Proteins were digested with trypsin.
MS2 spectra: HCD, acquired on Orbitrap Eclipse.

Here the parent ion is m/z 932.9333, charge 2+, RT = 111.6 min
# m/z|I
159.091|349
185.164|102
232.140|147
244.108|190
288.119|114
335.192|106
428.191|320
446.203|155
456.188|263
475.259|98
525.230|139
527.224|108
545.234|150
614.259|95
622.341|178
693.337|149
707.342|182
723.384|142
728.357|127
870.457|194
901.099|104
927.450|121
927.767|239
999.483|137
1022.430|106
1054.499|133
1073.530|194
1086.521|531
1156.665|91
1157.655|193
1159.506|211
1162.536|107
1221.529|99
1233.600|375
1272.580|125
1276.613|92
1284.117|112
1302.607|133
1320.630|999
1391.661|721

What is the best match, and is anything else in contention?
1. ETGWASFSEFTSSLSTK (confidence 0.99)

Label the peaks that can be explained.
  159.09 imm. W
  244.11 GW internal
  288.12 b3+
  335.19 y3+
  456.19 b4-H2O+
  527.22 b5-H2O+
  545.23 b5+
  614.26 b6-H2O+
  622.34 y6+
  723.38 y7+
  870.46 y8+
  999.48 y9+
  1086.52 y10+
  1233.60 y11+
  1302.61 y12-H2O+
  1320.63 y12+
  1391.66 y13+

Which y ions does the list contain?
y3, y6, y7, y8, y9, y10, y11, y12 and y13.

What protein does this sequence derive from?
Serine/threonine-protein phosphatase 6 regulatory subunit 3 isoform X1 (Ppp6r3, A0A9J7JKW5), residues 717 to 733.

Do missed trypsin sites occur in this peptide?
None.